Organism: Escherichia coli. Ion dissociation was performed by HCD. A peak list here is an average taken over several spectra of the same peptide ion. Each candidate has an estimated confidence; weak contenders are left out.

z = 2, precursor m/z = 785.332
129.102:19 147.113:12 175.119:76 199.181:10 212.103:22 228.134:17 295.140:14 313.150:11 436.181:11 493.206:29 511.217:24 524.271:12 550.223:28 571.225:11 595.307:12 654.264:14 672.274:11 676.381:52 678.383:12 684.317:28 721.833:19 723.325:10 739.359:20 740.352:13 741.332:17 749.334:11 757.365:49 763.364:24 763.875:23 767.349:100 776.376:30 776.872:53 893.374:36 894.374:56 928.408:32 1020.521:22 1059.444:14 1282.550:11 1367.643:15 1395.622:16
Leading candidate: Q[Gln->pyro-Glu]SPNTMSDMATFEK
Assignment confidence: 90%
Mods: cyclisation to pyroglutamate on Q1 | Calculated monoisotopic mass: 1568.6487 Da | Matched intensity: 15%
Peak annotations:
129.102 19 y1-H2O
147.113 12 y1
175.119 76 none
199.181 10 none
212.103 22 none
228.134 17 none
295.140 14 none
313.150 11 none
436.181 11 none
493.206 29 b5-H2O
511.217 24 b5
524.271 12 y4
550.223 28 none
571.225 11 none
595.307 12 y5
654.264 14 none
672.274 11 none
676.381 52 none
678.383 12 none
684.317 28 none
721.833 19 none
723.325 10 none
739.359 20 none
740.352 13 none
741.332 17 none
749.334 11 none
757.365 49 none
763.364 24 none
763.875 23 none
767.349 100 none
776.376 30 none
776.872 53 none
893.374 36 none
894.374 56 none
928.408 32 y8
1020.521 22 none
1059.444 14 y9
1282.550 11 none
1367.643 15 none
1395.622 16 none